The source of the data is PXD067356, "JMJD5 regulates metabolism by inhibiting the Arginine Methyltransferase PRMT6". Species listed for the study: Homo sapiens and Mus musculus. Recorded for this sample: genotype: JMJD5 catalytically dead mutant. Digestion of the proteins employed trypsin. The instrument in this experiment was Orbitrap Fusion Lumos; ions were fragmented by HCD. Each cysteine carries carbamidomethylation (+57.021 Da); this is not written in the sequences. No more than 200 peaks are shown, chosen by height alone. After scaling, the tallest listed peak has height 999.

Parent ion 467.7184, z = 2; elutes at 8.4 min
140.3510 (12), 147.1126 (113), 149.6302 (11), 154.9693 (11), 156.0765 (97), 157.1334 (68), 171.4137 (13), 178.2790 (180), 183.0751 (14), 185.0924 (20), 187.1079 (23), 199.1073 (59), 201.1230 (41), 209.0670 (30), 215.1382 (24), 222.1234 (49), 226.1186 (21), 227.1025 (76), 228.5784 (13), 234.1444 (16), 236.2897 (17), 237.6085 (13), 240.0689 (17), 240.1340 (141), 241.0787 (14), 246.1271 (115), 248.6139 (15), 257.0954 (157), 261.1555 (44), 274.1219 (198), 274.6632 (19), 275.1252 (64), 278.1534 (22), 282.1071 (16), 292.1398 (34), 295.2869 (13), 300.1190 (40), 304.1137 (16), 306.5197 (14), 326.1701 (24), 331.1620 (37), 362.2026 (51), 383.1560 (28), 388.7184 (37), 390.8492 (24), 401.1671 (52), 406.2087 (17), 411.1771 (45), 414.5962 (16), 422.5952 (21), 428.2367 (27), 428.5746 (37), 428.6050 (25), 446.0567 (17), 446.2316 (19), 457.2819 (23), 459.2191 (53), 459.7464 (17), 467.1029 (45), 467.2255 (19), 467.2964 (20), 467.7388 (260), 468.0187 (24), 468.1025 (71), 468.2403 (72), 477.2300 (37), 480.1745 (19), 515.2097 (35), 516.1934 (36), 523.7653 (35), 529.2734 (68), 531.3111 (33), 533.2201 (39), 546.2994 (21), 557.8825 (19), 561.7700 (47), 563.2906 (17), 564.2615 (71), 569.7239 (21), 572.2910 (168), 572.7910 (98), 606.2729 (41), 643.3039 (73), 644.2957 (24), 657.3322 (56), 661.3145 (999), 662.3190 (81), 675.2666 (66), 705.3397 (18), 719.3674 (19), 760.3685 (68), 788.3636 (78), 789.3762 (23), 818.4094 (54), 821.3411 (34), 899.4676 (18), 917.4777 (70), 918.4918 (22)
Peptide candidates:
  LCPSDTNK - 99%
Calculated mass: 933.4226 Da; Error: -0.4 ppm; Matched intensity: 40%; Cleavages seen: 7 of 7; Neutral mass: 933.422 Da; Peptide ends: one end was not made by the enzyme; Order taken from the database: none
Ions assigned: y1 (147.1126), internal PS (185.0924), a2 (246.1271), y2 (261.1555), b2 (274.1219), b2 isotope (275.1252), internal PSD-H2O (282.1071), internal PSD (300.1190), internal SDT (304.1137), y6 2+ (331.1620), y3 (362.2026), internal PSDT (401.1671), y7 2+ (411.1771), y4-H2O (459.2191), y4 (477.2300), internal PSDTN (515.2097), y5 (564.2615), y6-H2O (643.3039), y6 (661.3145), y6 isotope (662.3190), y7 (821.3411)